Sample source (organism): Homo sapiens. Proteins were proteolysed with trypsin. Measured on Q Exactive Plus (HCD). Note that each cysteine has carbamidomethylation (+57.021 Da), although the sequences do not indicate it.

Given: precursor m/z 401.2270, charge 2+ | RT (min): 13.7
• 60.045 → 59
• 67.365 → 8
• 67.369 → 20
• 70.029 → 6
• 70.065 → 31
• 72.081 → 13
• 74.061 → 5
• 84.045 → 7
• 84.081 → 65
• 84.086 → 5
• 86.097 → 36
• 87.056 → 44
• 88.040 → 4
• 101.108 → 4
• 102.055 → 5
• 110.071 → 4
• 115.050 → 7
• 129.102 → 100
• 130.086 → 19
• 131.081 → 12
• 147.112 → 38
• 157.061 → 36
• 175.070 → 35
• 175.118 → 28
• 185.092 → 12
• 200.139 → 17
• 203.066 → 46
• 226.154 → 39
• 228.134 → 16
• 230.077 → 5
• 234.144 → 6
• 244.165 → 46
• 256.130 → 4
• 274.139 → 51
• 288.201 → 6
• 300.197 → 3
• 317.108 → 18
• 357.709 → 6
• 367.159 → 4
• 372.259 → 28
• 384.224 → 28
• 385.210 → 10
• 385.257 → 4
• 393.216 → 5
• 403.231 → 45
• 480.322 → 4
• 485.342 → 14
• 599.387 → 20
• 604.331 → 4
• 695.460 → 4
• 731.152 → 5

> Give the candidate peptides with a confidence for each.
SDNIKPK
Certainty: confident

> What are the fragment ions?
y1+ = 147.112, y2+ = 244.165, y3+ = 372.259, y4+ = 485.342, y5+ = 599.387, y5++ = 300.197, y6++ = 357.709, b2+ = 203.066, b3+ = 317.108, y1-H2O+ = 129.102, y1-NH3+ = 130.086, y2-H2O+ = 226.154, a1+ = 60.045, a2+ = 175.070, imm P = 70.065, imm K-NH3 = 84.081, imm L/I = 86.097, imm N = 87.056, imm D = 88.040, imm K = 101.108